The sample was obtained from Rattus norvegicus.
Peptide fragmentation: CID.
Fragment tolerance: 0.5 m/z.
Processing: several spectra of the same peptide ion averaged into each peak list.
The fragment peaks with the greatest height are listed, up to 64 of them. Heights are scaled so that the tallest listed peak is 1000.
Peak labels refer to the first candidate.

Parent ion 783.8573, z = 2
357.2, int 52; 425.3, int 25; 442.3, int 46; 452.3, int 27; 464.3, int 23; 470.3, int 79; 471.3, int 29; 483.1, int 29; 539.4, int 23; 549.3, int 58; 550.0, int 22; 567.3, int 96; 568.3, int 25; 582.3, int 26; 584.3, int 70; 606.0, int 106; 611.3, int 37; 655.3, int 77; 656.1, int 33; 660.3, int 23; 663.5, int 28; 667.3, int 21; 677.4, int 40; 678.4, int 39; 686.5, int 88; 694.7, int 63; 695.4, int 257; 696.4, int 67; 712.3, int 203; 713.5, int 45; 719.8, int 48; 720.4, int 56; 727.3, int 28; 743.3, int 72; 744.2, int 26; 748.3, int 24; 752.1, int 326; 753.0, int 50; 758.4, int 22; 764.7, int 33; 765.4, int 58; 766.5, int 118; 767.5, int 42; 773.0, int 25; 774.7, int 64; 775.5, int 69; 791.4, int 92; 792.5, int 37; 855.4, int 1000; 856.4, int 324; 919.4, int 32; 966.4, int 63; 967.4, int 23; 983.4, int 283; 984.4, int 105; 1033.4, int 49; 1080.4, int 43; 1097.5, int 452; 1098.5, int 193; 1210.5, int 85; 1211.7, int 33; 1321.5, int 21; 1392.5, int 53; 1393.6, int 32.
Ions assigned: 855.4: y7; 1097.5: y9; 856.4: y7 isotope; 983.4: y8; 695.4: b7-NH3; 712.3: b7; 1098.5: y9 isotope; 606.0: y10^2; 984.4: y8 isotope; 567.3: b6-NH3; 791.4: b8-H2O; 1210.5: y10; 470.3: b5; 655.3: y11^2; 584.3: b6; 696.4: b7-NH3 isotope; 966.4: y8-NH3; 549.3: y9^2; 1392.5: b13; 357.2: b4; 719.8: y12^2; 442.3: a5; 1080.4: y9-NH3; 611.3: y5; 1211.7: y10 isotope; 1393.6: b13 isotope; 471.3: b5 isotope; 452.3: b5-H2O; 568.3: b6-NH3 isotope; 748.3: y13^2; 464.3: y4; 967.4: y8-NH3 isotope; 758.4: y6; 1321.5: b12
Candidate: AGEVINQPM[+15.9949]M[+15.9949]M[+15.9949]AAR - near certain
Elemental formula: C62H107N19O22S3 | Calculated monoisotopic mass: 1565.7000 Da | Matched intensity: 72% | Bond coverage: 12 of 13 | Source protein: Vinculin (Vcl, P85972) | Position in protein: 890-903 | Taxon: Rattus norvegicus | Order not shown by the fragments: M11-A12